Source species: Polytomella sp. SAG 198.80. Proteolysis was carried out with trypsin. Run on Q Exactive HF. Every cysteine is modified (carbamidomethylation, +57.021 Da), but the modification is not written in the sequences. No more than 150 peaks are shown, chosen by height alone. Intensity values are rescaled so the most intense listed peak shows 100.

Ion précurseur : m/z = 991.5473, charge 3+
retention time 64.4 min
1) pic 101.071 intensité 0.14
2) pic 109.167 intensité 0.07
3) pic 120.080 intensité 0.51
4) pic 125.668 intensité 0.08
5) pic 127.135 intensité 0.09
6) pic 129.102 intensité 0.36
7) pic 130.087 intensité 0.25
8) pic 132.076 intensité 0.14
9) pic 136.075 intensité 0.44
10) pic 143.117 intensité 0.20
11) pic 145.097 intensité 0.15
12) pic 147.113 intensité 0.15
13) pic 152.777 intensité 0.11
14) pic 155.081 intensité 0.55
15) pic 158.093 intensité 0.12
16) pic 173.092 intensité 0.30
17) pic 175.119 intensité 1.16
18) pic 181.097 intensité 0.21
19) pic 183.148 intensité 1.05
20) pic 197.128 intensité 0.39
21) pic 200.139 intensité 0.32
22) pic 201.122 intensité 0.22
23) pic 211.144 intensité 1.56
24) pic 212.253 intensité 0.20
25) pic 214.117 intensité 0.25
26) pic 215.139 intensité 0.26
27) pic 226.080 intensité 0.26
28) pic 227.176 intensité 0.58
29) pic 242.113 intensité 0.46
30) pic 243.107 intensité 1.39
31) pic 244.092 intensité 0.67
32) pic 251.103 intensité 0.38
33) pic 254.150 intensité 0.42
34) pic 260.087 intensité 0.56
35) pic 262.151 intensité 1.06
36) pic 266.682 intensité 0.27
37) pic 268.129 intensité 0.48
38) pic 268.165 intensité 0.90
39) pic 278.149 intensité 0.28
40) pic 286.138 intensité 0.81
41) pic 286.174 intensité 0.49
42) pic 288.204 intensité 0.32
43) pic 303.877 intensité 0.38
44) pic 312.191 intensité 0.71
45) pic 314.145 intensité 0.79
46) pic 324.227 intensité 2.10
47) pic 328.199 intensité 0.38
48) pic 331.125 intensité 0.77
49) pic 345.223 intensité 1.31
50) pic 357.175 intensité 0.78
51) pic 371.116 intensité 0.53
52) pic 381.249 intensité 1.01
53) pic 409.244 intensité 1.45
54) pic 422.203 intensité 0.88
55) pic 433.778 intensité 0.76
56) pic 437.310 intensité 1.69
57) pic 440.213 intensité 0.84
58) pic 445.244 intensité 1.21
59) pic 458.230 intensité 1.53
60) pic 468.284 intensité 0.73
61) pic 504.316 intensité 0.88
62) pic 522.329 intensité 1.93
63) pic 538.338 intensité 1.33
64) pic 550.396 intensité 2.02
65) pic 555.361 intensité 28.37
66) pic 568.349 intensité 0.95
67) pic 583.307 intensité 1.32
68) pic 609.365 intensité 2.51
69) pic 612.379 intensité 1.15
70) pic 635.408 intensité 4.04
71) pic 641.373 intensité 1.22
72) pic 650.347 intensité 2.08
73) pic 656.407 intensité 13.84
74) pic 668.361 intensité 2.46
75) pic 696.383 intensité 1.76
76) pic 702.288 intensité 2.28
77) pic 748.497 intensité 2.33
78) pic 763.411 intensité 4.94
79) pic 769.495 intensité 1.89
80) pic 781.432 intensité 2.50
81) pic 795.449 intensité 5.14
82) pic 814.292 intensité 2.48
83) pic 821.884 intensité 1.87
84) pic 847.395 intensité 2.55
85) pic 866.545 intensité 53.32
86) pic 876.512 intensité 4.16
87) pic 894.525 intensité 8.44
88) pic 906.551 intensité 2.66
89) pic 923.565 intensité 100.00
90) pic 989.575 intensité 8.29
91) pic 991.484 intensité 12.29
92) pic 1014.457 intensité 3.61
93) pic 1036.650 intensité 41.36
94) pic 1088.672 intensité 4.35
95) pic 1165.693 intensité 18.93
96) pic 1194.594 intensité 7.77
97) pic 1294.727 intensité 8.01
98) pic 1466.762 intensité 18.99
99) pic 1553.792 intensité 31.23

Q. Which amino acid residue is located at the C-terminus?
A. R, arginine.

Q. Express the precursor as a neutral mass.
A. A neutral mass of 2971.620 Da follows from (m/z − 1.00728) × 3.

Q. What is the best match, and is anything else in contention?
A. ATSPTPIILLVNQASGDEELGPLTPLGLR (99%)

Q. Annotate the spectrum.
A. 101.071 is Q immonium, 145.097 is a2+, 155.081 is b2-H2O+, 158.093 is y1-NH3+, 173.092 is b2+, 175.119 is y1+, 183.148 is internal PI-CO, 197.128 is internal LT-H2O, 211.144 is internal PI, 214.117 is internal VN, 215.139 is internal LT, 227.176 is internal II, 242.113 is b3-H2O+, 243.107 is internal NQ, 260.087 is internal SGD, 268.129 is internal TSP-H2O, 268.165 is internal LGP, 286.138 is internal TSP, 288.204 is y2+, 312.191 is internal TPI, 314.145 is internal NQA, 324.227 is internal PII, 328.199 is y3-NH3+, 331.125 is internal ASGD, 345.223 is y3+, 357.175 is b4+, 381.249 is internal LGPL, 409.244 is internal PTPI, 433.778 is y8++, 437.310 is internal PIIL, 440.213 is b5-H2O+, 458.230 is b5+, 522.329 is internal PTPII, 538.338 is y5-NH3+, 550.396 is internal PIILL, 555.361 is y5+, 635.408 is internal PTPIIL, 650.347 is b7-H2O+, 656.407 is y6+, 668.361 is b7+, 696.383 is y13-H2O++, 769.495 is y7+, 866.545 is y8+, 876.512 is b9-H2O+, 894.525 is b9+, 906.551 is y9-NH3+, 923.565 is y9+, 1036.650 is y10+, 1088.672 is b11-H2O+, 1165.693 is y11+, 1294.727 is y12+, 1466.762 is y14+

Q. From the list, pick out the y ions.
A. y1, y2, y3, y5, y6, y7, y8, y9, y10, y11, y12 and y14.

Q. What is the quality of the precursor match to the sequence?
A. Calculated m/z 991.5483 implies an error of -1.0 ppm.